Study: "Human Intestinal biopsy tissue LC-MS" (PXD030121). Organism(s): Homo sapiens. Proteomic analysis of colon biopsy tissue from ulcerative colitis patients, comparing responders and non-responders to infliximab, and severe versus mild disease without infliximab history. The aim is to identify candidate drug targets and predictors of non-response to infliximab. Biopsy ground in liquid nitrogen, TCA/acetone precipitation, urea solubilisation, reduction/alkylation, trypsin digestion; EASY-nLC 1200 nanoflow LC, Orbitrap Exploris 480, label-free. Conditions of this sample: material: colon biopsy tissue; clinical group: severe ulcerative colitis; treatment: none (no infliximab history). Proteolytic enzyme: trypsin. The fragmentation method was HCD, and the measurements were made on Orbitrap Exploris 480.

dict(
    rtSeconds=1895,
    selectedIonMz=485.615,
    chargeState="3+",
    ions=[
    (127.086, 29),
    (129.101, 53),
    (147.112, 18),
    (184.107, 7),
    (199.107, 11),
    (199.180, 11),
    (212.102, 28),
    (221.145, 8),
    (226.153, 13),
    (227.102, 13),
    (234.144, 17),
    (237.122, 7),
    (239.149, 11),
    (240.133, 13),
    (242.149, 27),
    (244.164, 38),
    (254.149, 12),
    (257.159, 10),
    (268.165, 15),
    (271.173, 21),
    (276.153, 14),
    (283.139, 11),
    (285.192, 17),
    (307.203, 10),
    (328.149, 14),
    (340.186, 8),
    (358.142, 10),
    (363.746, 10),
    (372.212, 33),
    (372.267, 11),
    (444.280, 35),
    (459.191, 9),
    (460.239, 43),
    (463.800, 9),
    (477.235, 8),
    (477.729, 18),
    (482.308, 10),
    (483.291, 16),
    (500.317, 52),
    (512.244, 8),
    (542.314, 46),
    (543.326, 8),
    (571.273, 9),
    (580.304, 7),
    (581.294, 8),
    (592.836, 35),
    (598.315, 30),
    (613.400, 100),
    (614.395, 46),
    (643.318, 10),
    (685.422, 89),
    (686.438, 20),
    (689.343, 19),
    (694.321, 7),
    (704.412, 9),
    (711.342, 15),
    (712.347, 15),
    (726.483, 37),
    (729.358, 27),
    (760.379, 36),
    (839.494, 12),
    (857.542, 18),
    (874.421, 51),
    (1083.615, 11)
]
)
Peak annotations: y1 at 147.112; y2 at 244.164; y4 at 500.317; y5 at 613.400; y5^2+ at 307.203; y6 at 726.483; y6^2+ at 363.746; y9 at 1083.615; y9^2+ at 542.314; y10^2+ at 592.836; b2 at 271.173; b5 at 598.315; b6 at 729.358; y1-H2O at 129.101; y2-H2O at 226.153; y4-H2O at 482.308; y4-NH3 at 483.291; y4-NH3^2+ at 242.149; b2-NH3 at 254.149; b2-H2O^2+ at 127.086; b5-H2O at 580.304; b5-NH3 at 581.294; b6-H2O at 711.342; int(TP) at 199.107; int(PE) at 227.102; int(QK) at 257.159; int(TPE) at 328.149; int(PEM) at 358.142; int(TPEM) at 459.191
Top hit: [+43.0058]-VKTPEMIIQKPK
Probability: 0.70
Lower-ranked matches: VK[+43.0058]TPEMIIQKPK (prob. 0.10); something else (prob. 0.20)
From protein: Neuroblast differentiation-associated protein AHNAK (AHNAK, Q09666)
Precursor neutral mass: 1453.823 Da